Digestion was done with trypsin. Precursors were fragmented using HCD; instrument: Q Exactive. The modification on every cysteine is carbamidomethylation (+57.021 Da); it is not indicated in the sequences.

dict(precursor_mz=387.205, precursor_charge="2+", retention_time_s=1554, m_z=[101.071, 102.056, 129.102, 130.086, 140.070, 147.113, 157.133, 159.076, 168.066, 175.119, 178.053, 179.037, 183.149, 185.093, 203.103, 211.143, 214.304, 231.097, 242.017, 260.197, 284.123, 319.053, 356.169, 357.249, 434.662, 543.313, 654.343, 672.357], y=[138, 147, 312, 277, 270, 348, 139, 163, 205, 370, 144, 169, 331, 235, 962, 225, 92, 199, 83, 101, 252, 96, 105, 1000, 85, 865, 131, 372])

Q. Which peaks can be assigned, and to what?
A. 102.056 = immonium E; 129.102 = y1-H2O; 130.086 = y1-NH3; 147.113 = y1; 183.149 = int. PI-CO; 203.103 = a2; 211.143 = int. PI; 231.097 = b2; 260.197 = y2; 284.123 = int. GEP; 357.249 = y3; 543.313 = y5; 654.343 = y6-H2O; 672.357 = y6

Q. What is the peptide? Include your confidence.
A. TEGEPIK
Posterior probability: 0.98
Competing matches: -

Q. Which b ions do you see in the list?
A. b2.